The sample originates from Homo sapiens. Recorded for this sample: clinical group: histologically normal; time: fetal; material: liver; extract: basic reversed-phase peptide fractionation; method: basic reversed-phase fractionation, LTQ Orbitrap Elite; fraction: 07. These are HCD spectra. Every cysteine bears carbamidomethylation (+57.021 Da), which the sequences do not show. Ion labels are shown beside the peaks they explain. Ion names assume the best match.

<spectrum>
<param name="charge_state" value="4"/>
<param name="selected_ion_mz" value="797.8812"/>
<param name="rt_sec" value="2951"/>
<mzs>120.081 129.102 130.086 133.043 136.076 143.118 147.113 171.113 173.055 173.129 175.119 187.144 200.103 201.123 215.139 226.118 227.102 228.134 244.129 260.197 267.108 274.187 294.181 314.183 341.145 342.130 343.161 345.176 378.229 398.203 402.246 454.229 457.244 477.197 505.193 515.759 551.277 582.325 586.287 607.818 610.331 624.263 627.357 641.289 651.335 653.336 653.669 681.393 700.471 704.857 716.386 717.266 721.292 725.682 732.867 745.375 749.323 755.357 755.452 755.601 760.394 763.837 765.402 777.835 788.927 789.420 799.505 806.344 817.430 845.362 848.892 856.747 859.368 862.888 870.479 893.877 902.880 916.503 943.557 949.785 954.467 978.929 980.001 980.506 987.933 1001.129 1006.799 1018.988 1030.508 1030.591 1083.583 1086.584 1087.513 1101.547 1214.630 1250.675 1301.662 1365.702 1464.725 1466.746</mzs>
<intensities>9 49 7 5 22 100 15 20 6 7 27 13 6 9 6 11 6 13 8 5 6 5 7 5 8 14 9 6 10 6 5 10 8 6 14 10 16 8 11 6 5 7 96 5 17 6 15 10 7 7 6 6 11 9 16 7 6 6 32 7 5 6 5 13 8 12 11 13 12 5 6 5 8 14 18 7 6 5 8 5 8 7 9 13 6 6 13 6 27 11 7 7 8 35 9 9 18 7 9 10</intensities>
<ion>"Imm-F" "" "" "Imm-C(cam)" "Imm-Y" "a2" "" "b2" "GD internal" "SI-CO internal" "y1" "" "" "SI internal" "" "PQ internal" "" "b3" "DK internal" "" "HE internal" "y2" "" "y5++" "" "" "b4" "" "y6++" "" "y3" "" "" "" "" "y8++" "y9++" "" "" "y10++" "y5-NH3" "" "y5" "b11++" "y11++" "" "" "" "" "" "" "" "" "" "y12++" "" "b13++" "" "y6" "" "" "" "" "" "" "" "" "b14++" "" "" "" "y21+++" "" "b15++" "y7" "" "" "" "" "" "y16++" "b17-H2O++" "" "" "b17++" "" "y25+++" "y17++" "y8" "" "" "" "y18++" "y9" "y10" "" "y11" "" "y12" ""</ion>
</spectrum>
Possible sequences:
1. GIGDMFHEKHESENLYSIACDKPQQVR: 99%
Precursor error: +4.4 ppm
Explained intensity: 57%
Protein: Collagen alpha-2(VI) chain (COL6A2, P12110)
Species: Homo sapiens